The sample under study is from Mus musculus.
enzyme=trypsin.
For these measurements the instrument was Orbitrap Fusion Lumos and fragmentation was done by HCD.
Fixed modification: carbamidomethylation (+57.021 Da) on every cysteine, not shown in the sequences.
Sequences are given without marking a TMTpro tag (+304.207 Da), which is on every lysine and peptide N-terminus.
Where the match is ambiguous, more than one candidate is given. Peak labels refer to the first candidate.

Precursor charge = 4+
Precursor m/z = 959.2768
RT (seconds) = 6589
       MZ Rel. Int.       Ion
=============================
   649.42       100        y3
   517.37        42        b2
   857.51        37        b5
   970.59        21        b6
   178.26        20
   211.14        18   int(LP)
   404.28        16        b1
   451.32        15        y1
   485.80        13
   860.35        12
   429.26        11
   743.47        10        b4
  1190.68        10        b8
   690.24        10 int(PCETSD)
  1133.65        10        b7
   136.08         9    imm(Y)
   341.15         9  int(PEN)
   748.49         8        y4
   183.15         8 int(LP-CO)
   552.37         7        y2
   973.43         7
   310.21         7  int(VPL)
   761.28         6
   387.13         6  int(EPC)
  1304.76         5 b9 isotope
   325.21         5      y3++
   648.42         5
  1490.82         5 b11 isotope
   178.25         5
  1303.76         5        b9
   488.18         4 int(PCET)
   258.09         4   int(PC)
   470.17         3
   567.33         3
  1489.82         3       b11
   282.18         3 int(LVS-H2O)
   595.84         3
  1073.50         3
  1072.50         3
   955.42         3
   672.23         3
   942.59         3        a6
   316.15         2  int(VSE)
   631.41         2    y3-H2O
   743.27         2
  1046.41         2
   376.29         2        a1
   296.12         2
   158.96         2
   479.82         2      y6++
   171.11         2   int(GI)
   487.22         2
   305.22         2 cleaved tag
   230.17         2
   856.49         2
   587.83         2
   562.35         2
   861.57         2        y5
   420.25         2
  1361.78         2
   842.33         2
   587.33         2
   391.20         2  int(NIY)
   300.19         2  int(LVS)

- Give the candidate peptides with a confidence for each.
  VLPENIYGIGEPCETSDAVLVSEVPLVPTK
Probability correct: 99%

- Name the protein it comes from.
  Titin (Ttn, A2ASS6), residues 31400 to 31429.

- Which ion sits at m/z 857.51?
  m/z 857.51 is due to b5, that is, the first 5 residues (VLPEN), charge 1+.